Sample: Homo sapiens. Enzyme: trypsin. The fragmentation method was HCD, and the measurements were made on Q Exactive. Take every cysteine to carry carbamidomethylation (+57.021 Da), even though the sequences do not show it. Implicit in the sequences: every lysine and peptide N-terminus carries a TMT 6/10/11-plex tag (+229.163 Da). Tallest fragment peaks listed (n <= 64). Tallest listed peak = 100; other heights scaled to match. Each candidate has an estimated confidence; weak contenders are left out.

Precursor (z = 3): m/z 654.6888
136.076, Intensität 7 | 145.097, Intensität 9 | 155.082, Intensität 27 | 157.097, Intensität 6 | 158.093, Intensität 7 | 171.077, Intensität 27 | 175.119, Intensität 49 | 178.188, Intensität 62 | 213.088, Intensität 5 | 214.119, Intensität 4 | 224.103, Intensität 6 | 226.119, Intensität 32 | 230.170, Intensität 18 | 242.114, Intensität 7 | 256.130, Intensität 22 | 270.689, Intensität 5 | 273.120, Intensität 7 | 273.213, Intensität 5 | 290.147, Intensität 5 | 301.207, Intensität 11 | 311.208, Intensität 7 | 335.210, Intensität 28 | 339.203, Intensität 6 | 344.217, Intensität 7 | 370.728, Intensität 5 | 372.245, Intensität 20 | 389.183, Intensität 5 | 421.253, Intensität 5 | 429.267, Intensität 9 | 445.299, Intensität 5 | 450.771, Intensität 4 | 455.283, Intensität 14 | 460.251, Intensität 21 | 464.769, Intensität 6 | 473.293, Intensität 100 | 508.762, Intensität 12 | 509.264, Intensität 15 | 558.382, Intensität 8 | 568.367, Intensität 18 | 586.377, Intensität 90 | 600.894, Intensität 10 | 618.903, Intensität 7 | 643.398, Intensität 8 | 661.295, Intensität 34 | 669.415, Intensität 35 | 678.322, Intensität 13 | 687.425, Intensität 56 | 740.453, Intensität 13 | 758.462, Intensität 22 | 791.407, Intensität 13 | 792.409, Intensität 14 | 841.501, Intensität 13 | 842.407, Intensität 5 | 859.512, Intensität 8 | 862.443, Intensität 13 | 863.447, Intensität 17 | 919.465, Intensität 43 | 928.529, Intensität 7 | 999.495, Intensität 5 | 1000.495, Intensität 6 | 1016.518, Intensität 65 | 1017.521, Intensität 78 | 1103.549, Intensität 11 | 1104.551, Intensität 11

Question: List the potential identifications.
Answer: AATITATSPGALW[Dioxidation]GLDR (confidence 0.90)

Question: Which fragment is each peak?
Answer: y1 at 175.119, y2 at 290.147, y4 at 460.251, y5 at 678.322, y6 at 791.407, y7 at 862.443, y8 at 919.465, y9 at 1016.518, y9++ at 508.762, y10 at 1103.549, b1 at 301.207, b2 at 372.245, b3 at 473.293, b4 at 586.377, b5 at 687.425, b6 at 758.462, b7 at 859.512, y1-NH3 at 158.093, y2-NH3 at 273.120, y5-NH3 at 661.295, y9-NH3 at 999.495, b3-H2O at 455.283, b4-H2O at 568.367, b5-H2O at 669.415, b6-H2O at 740.453, b7-H2O at 841.501, b8-H2O at 928.529, a1 at 273.213, a3 at 445.299, a4 at 558.382, internal-PG at 155.082, internal-SPG-H2O at 224.103, internal-PGA at 226.119, internal-SPG at 242.114, internal-PGAL at 339.203, internal-LW[Dioxidation]G at 389.183, tag ion at 230.170, y9-NH3 M+1 at 1000.495, y9 M+1 at 1017.521, y10 M+1 at 1104.551

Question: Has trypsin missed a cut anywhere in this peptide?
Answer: It has none.